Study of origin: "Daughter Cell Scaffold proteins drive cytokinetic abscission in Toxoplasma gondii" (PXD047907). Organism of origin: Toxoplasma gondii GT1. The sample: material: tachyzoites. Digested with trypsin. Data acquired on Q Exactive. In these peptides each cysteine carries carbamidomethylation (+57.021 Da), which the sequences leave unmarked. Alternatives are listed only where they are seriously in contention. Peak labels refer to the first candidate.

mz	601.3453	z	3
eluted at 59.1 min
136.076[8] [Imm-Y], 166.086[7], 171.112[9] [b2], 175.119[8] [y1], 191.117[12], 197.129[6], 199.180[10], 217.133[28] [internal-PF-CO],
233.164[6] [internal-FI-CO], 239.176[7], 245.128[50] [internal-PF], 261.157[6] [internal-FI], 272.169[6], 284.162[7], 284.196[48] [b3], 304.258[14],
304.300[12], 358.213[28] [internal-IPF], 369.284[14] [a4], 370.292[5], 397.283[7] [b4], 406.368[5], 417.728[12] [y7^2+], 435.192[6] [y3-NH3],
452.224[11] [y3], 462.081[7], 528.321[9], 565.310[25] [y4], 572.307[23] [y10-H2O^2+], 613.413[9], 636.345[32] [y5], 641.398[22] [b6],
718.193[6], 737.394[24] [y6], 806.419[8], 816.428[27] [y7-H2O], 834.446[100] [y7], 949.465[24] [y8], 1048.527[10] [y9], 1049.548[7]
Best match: LGLIPFIVDPTALNYR [secure, 99%]
Theoretical neutral mass: 1801.0138 Da
Precursor mass error: +0.1 ppm
Bond coverage: 12 of 15
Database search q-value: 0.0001
Source protein: DNA-directed RNA polymerase I RPAC1 (TGGT1_267390, A0A125YSE5)
Position in protein: 120-135
Organism: Toxoplasma gondii
Measured neutral mass: 1801.014 Da
Order taken from the database: L1-G2, P5-F6, N14-Y15